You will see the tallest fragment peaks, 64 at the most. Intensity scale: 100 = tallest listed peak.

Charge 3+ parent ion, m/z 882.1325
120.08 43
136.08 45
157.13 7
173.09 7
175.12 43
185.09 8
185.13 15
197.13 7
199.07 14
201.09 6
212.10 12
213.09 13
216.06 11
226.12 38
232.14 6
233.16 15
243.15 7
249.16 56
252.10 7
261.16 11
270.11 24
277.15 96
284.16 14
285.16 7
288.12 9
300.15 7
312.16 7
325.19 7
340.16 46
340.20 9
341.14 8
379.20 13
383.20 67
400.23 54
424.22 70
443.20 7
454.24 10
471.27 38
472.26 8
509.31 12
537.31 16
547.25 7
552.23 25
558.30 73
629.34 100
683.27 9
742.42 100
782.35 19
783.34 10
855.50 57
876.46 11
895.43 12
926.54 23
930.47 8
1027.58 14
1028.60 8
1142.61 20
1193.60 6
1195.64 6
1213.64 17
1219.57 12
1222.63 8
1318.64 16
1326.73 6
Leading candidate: YLFLPQNPDMVIADTAIIASAPQR
Certainty: very strong, 99%
Modified residues: none
Molecular formula: C120H190N30O35S
Monoisotopic mass: 2643.3731 Da
Mass error: +1.0 ppm
Bonds covered: 17 of 23
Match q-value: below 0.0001
From protein: Glycerol dehydrogenase (PMI2766, B4EYT0)
Protein positions: 144-167
Species: Proteus mirabilis
Order taken from the database: Y1-L2, P5-N7, P8-M10, P22-Q23
Fragment ions: 120.08 is imm F | 136.08 is imm Y | 157.13 is int. IA-CO | 173.09 is int. TA | 175.12 is y1+ | 185.09 is int. PD-CO | 185.13 is int. IA | 212.10 is int. NP | 213.09 is int. PD | 226.12 is int. PQ | 233.16 is int. LF-CO | 249.16 is a2+ | 261.16 is int. LF | 270.11 is int. ADT-H2O | 277.15 is b2+ | 288.12 is int. ADT | 300.15 is int. IAD | 340.16 is int. PQN | 383.20 is y3-NH3+ | 400.23 is y3+ | 424.22 is b3+ | 443.20 is int. PDMV | 454.24 is y4-NH3+ | 471.27 is y4+ | 509.31 is a4+ | 537.31 is b4+ | 558.30 is y5+ | 629.34 is y6+ | 742.42 is y7+ | 855.50 is y8+ | 876.46 is b7+ | 926.54 is y9+ | 1027.58 is y10+ | 1142.61 is y11+ | 1195.64 is y12-H2O+ | 1213.64 is y12+ | 1219.57 is b10+ | 1318.64 is b11+ | 1326.73 is y13+

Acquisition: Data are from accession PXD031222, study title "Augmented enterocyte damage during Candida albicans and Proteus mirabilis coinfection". Species listed for the study: Candida albicans and Proteus mirabilis HI4320. The protease here was trypsin. What were the spectra measured on? Q Exactive HF.